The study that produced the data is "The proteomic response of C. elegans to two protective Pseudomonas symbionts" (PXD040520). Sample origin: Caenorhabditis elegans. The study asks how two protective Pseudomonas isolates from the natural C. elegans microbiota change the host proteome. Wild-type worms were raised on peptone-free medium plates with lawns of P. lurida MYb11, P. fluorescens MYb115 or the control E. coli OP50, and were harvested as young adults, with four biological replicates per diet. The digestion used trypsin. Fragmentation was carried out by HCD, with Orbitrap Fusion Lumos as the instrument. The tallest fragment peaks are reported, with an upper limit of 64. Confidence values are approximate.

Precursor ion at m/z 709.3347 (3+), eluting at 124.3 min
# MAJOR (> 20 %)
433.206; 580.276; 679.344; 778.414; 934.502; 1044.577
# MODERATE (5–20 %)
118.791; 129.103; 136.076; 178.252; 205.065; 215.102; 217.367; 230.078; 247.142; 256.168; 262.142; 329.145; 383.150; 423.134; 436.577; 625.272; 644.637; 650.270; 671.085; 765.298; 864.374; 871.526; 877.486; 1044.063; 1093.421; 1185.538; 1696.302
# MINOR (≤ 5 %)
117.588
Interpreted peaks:
mz,ion
262.142,y2 +DK
433.206,y4 +GN
580.276,y5 +F
679.344,y6 +V
778.414,y7 +V
877.486,y8 +V
934.502,y9 +G
205.065,b2 +GM[Oxidation]
423.134,b4 +AM[Oxidation]
650.270,b6 +NL
765.298,b7 +D
864.374,b8 +V
1093.421,b10 +DN
129.103,y1-18
215.102,internal-DV
230.078,internal-DN
256.168,internal-VGV
329.145,internal-VDN
Assignment: GM[Oxidation]AM[Oxidation]NLDVDNVGVVVFGNDK, probability 99%
Chemical formula: C89H144N24O32S2; Theoretical neutral mass: 2124.9820 Da; Share of listed intensity explained: 75%; Bonds covered: 13 of 19; Protein match: ATP synthase subunit alpha, mitochondrial (atp-1, Q9XXK1); Protein's organism: Caenorhabditis elegans; Residues whose order the peaks leave open: G1-M2, A3-M4, N5-L6, D9-N10, G17-N18, D19-K20